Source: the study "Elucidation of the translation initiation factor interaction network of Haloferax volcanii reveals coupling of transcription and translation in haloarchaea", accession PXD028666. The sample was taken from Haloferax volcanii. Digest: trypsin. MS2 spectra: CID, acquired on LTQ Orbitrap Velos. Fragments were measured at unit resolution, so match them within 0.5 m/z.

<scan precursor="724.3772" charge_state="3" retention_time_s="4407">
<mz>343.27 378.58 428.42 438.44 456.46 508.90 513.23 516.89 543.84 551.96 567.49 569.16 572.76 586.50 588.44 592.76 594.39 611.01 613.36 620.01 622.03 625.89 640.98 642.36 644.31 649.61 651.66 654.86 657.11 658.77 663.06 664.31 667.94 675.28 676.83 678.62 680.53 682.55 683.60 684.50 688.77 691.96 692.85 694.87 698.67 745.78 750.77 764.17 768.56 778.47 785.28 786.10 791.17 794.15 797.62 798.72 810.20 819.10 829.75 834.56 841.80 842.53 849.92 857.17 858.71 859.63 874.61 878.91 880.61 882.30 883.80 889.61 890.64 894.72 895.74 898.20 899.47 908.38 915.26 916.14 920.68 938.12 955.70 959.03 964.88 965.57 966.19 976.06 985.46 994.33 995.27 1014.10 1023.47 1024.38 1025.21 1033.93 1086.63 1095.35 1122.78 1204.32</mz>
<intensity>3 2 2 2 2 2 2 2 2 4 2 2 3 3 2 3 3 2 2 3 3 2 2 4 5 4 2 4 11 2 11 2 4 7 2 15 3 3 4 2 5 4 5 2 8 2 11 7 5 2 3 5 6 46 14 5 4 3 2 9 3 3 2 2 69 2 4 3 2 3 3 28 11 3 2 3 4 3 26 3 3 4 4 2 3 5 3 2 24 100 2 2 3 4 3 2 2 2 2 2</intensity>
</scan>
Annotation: 343.27 = b4+, 657.11 = y19-H2O+++, 663.06 = y19+++, 678.62 = y12++, 750.77 = y14++, 794.15 = y15++, 858.71 = y16++, 915.26 = y17++, 985.46 = y19-NH3++ or y19-H2O++, 994.33 = y19++
Assignment: AIGTLESGSPDRITEETGIPK (0.99)
Formula: C92H155N25O35; Precursor error: -0.9 ppm; Matched intensity: 50%; Cleavages seen: 6 of 20; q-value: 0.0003; Protein's organism: Haloferax volcanii